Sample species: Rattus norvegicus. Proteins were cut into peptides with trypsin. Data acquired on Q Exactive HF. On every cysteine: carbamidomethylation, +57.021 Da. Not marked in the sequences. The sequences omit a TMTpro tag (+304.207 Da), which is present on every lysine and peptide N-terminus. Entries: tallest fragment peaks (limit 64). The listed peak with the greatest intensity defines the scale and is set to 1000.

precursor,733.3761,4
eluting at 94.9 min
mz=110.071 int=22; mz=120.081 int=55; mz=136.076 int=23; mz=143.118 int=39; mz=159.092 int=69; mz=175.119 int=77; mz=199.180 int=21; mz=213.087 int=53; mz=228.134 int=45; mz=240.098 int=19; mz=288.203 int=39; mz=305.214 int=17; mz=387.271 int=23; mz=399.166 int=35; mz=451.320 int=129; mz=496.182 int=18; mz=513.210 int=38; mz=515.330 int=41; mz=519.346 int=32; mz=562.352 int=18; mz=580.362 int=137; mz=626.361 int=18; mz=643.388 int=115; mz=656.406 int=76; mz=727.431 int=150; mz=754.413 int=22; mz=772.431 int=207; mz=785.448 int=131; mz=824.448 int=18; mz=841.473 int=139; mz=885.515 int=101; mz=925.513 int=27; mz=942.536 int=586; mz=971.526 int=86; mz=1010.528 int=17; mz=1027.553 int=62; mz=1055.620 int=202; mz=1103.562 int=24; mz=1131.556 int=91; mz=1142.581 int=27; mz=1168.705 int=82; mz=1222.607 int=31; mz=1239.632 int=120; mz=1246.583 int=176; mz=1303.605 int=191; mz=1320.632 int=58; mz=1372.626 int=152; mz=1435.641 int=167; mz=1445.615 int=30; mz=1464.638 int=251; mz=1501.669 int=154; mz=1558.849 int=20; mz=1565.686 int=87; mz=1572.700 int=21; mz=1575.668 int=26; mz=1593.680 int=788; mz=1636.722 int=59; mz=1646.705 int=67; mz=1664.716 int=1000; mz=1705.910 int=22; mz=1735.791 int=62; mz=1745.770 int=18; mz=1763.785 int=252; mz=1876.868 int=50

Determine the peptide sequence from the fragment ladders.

The precursor sits at m/z 733.3761 with charge 4+, so the neutral mass is 2929.475 Da.

The y series goes from the C-terminus, and its starting value is water plus a proton (19.018):
y1 175.119: +156.101 = R
y2 288.203: +113.084 = L/I
y3 387.271: +99.068 = V
y4 515.330: +128.059 = Q
y5 643.388: +128.058 = Q
y6 772.431: +129.043 = E
y7 885.515: +113.084 = L/I
y8 942.536: +57.021 = G
y9 1055.620: +113.084 = L/I
y10 1168.705: +113.085 = L/I
MH+ - last y ion: 1761.78 = a gap, left open

For the b series, read from the N-terminus and start from a proton (1.007):
b2 519.346: +518.339 = a gap, perhaps L/I + T, after taking off the terminal +304.21
b3 656.406: +137.060 = H
b4 785.448: +129.042 = E
b5 971.526: +186.078 = W
b6 1131.556: +160.030 = C(+57.02)
b7 1246.583: +115.027 = D
b8 1303.605: +57.022 = G

Across the two ladders, b 1303.605 to the complement of y 1168.705: 459.18 = a gap, left open

Combined: (518.339 Da)HEWCDG(459.18 Da)LLGLEQQVLR. These steps give only the mass of each gap. Any L could be I.

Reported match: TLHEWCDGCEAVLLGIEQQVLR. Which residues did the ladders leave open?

The gap of 518.339 is [+304.2071]-TL, calculated 518.339.
The gap of 459.18 is C[+57.0215]EAV, calculated 459.179.
Whole peptide: calculated 2929.475 Da, measured 2929.475.

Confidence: 0.99
Fragment annotation:
175.119 → y1
288.203 → y2
387.271 → y3
515.330 → y4
643.388 → y5
772.431 → y6
885.515 → y7
942.536 → y8
1055.620 → y9
1168.705 → y10
519.346 → b2
656.406 → b3
785.448 → b4
971.526 → b5
1131.556 → b6
1246.583 → b7
1303.605 → b8
626.361 → y5-17
754.413 → y6-18
925.513 → y8-17
1445.615 → b9-18
1103.562 → a6
110.071 → H immonium
159.092 → W immonium
305.214 → intact tag